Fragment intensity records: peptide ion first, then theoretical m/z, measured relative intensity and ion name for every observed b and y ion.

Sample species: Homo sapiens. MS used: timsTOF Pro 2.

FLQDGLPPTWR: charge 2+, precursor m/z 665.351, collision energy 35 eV
[
mz:389.218; relInt:53; annotation:b3
mz:462.246; relInt:53; annotation:y3
mz:504.245; relInt:39; annotation:b4
mz:561.267; relInt:71; annotation:b5
mz:656.352; relInt:100; annotation:y5
mz:674.351; relInt:35; annotation:b6
mz:826.457; relInt:48; annotation:y7
mz:868.456; relInt:41; annotation:b8
mz:941.484; relInt:56; annotation:y8
mz:1069.542; relInt:31; annotation:y9
]

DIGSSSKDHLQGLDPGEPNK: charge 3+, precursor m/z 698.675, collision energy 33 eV
[
mz:358.208; relInt:17; annotation:y3
mz:520.754; relInt:95; annotation:b10 2+
mz:544.273; relInt:72; annotation:y5
mz:641.325; relInt:100; annotation:y6
mz:869.436; relInt:11; annotation:y8
mz:926.458; relInt:31; annotation:y9
mz:927.417; relInt:40; annotation:b9
mz:974.456; relInt:18; annotation:b19 2+
mz:1054.516; relInt:30; annotation:y10
]

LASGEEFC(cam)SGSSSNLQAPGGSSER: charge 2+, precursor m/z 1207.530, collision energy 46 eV
[
mz:458.225; relInt:45; annotation:b5
mz:535.247; relInt:27; annotation:y5
mz:587.267; relInt:25; annotation:b6
mz:689.321; relInt:100; annotation:y7
mz:734.336; relInt:32; annotation:b7
mz:760.358; relInt:26; annotation:y8
mz:888.417; relInt:20; annotation:y9
mz:894.366; relInt:38; annotation:b8
mz:1001.501; relInt:18; annotation:y10
mz:1115.544; relInt:18; annotation:y11
mz:1125.452; relInt:15; annotation:b11
mz:1202.576; relInt:17; annotation:y12
mz:1289.608; relInt:16; annotation:y13
mz:1526.643; relInt:16; annotation:b15
]

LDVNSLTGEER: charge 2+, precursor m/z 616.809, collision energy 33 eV
[
mz:433.204; relInt:92; annotation:y3
mz:442.230; relInt:28; annotation:b4
mz:490.226; relInt:77; annotation:y4
mz:529.262; relInt:52; annotation:b5
mz:591.273; relInt:12; annotation:y5
mz:642.346; relInt:55; annotation:b6
mz:704.357; relInt:100; annotation:y6
mz:743.393; relInt:44; annotation:b7
mz:791.389; relInt:41; annotation:y7
mz:905.432; relInt:50; annotation:y8
mz:1004.501; relInt:39; annotation:y9
]

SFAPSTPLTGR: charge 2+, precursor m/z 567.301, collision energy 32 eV
[
mz:235.108; relInt:75; annotation:b2
mz:306.145; relInt:25; annotation:b3
mz:333.188; relInt:34; annotation:y3
mz:446.272; relInt:21; annotation:y4
mz:543.325; relInt:99; annotation:y5
mz:591.277; relInt:30; annotation:b6
mz:644.373; relInt:27; annotation:y6
mz:731.405; relInt:54; annotation:y7
mz:828.457; relInt:100; annotation:y8
mz:899.495; relInt:66; annotation:y9
]

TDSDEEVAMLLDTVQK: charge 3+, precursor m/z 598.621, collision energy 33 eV
[
mz:275.171; relInt:60; annotation:y2
mz:475.287; relInt:70; annotation:y4
mz:548.183; relInt:52; annotation:b5
mz:590.314; relInt:66; annotation:y5
mz:677.226; relInt:57; annotation:b6
mz:703.398; relInt:91; annotation:y6
mz:776.294; relInt:70; annotation:b7
mz:816.483; relInt:100; annotation:y7
mz:847.332; relInt:62; annotation:b8
mz:947.523; relInt:70; annotation:y8
mz:1018.560; relInt:54; annotation:y9
]

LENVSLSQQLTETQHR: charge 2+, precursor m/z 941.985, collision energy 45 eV
[
mz:312.178; relInt:89; annotation:y2
mz:357.177; relInt:71; annotation:b3
mz:456.245; relInt:100; annotation:b4
mz:541.284; relInt:88; annotation:y4
mz:543.277; relInt:55; annotation:b5
mz:656.361; relInt:86; annotation:b6
mz:771.374; relInt:23; annotation:y6
mz:871.452; relInt:66; annotation:b8
mz:884.458; relInt:65; annotation:y7
mz:999.511; relInt:56; annotation:b9
mz:1012.517; relInt:59; annotation:y8
mz:1227.608; relInt:52; annotation:y10
mz:1340.692; relInt:74; annotation:y11
]

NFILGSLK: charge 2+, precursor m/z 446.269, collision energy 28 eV
[
mz:262.119; relInt:62; annotation:b2
mz:347.229; relInt:41; annotation:y3
mz:375.203; relInt:51; annotation:b3
mz:404.250; relInt:100; annotation:y4
mz:517.334; relInt:64; annotation:y5
mz:630.419; relInt:100; annotation:y6
mz:632.340; relInt:44; annotation:b6
mz:777.487; relInt:28; annotation:y7
]